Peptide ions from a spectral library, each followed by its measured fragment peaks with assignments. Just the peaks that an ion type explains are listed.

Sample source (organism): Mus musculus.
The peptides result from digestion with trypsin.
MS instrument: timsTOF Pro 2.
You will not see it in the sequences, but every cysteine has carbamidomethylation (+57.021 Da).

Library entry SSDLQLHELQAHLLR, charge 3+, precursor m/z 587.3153
242.1479  7 "int. LQ"
267.1059  19 "int. HE"
272.0858  30 "b3-18"
288.2015  14 "y2"
290.0956  45 "b3"
322.1855  9 "int. AHL"
357.1732  18 "int. DLQ"
362.1798  20 "int. LHE-18"
369.2174  6 "y6(2+)"
375.1869  8 "a4"
379.2059  16 "int. QLH"
380.1892  23 "int. LHE"
385.1677  9 "b4-18"
401.2851  43 "y3"
403.1765  14 "b4"
444.2095  16 "int. SDLQ"
490.2848  25 "y8(2+)"
490.9521  7 "y12(3+)"
503.2397  6 "a5"
508.2475  10 "int. QLHE"
529.2946  9 "y13(3+)"
531.2350  6 "b5"
538.3425  68 "y4"
550.2992  7 "y9-17(2+)"
558.8152  100 "y9(2+)"
592.3576  6 "y5-17"
606.3477  6 "y10-18(2+)"
606.8495  6 "y10-17(2+)"
609.3812  77 "y5"
615.3567  42 "y10(2+)"
670.3821  18 "y11-18(2+)"
670.8785  40 "y11-17(2+)"
679.3834  25 "y11(2+)"
720.4146  23 "y6-17"
735.9253  20 "y12(2+)"
737.4402  72 "y6"
784.4346  6 "y13-18(2+)"
793.4411  49 "y13(2+)"
828.4518  7 "y14-17(2+)"
833.4968  7 "y7-17"
836.9592  20 "y14(2+)"
850.5228  95 "y7"
910.4204  14 "b8"
962.5363  24 "y8-17"
979.5671  96 "y8"
1116.6246  55 "y9"
1151.5659  9 "b10"
1229.7094  20 "y10"
Assignment confidence: secure, 99%

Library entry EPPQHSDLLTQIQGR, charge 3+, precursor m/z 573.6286
232.1392  4 "y2"
322.1117  7 "int. HSD-18"
340.1236  4 "int. HSD"
343.1697  15 "y3-17"
360.1953  23 "y3"
450.2097  4 "int. PQHS"
452.7136  6 "b8(2+)"
456.2767  4 "y8-17(2+)"
473.2793  59 "y4"
551.2709  4 "b10-17(2+)"
565.2324  14 "int. PQHSD"
571.2578  11 "b5-18"
584.3145  35 "y5-17"
601.3397  78 "y5"
634.3405  4 "y11(2+)"
658.2898  15 "b6-18"
662.2850  4 "int. PPQHSD"
685.3557  7 "y6-17"
702.3881  79 "y6"
737.8895  4 "y13-18(2+)"
744.3746  4 "b13(2+)"
746.9009  5 "y13(2+)"
773.3221  76 "b7-18"
815.4692  16 "y7"
886.4063  100 "b8-18"
904.4159  15 "b8"
928.5667  4 "y8"
999.4883  17 "b9-18"
1043.5939  5 "y9"
1130.6138  6 "y10"
Assignment confidence: secure, 99%

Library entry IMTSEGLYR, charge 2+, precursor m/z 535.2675
321.1547  6 "y2-17"
375.1480  13 "int. TSEG"
434.2317  5 "y3-17"
451.2593  5 "y3"
469.7193  6 "y8-18(2+)"
508.2853  24 "y4"
637.3274  30 "y5"
724.3651  30 "y6"
825.4092  100 "y7"
938.4500  14 "y8-18"
956.4512  40 "y8"
Assignment confidence: secure, 99%

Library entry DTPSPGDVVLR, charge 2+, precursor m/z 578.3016
270.1051  9 "int. PGD"
288.2000  5 "y2"
373.1699  3 "a4"
378.2225  38 "y7(2+)"
401.1620  3 "b4"
470.2655  8 "y9(2+)"
486.3386  25 "y4"
658.3840  19 "y6"
755.4401  100 "y7"
842.4694  32 "y8"
921.5219  10 "y9-18"
939.5286  35 "y9"
Assignment confidence: secure, 99%

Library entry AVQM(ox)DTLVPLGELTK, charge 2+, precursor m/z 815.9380
391.1266  13 "int. QM(ox)D"
446.2076  13 "b4"
547.3137  9 "y5"
561.2338  5 "b5"
611.3397  8 "int. PLGELT"
644.2636  5 "b6-18"
645.2524  7 "b6-17"
662.2823  6 "b6"
721.8875  5 "y13-18(2+)"
722.3759  13 "y13-17(2+)"
730.8840  8 "y13(2+)"
757.4437  100 "y7"
758.3486  4 "b7-17"
775.3651  10 "b7"
810.4316  9 "b8-64"
856.5164  13 "y8"
874.4390  11 "b8"
954.4656  7 "b9-17"
969.6011  8 "y9"
1070.6565  4 "y10"
1185.6744  14 "y11"
1332.7139  7 "y12"
1443.7528  10 "y13-17"
Assignment confidence: secure, 99%